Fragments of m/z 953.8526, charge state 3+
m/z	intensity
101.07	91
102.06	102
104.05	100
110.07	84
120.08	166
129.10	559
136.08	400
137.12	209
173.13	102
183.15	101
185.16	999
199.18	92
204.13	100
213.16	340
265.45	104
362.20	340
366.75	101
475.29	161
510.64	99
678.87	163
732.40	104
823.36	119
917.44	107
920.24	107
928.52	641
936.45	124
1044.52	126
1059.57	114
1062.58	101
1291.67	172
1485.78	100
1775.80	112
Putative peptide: VIADN[Deamidated]VKDWSKVVLAYEPVWAIGTGK, probability 65%; else VIADNVKDWSKVVLAYEPVWAIGTGK selected as M+1, probability 25%
Organism: Homo sapiens
Annotation for the first candidate:
102.06: immonium E
129.10: y1-H2O
136.08: immonium Y
185.16: a2
204.13: y2
213.16: b2
362.20: y4
475.29: y5
678.87: b12 2+
732.40: y7
928.52: y9
1291.67: y12

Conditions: Origin (species): Homo sapiens. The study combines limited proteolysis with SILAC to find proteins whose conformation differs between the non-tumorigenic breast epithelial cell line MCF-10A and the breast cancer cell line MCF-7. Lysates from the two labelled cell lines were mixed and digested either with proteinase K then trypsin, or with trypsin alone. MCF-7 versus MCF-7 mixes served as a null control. Sample conditions: strain: MCF-7; material: cell lysate; method: SILAC, Q Exactive; silac pair: MCF-7 vs MCF-7 control. Digested with trypsin. The spectra were recorded with HCD fragmentation.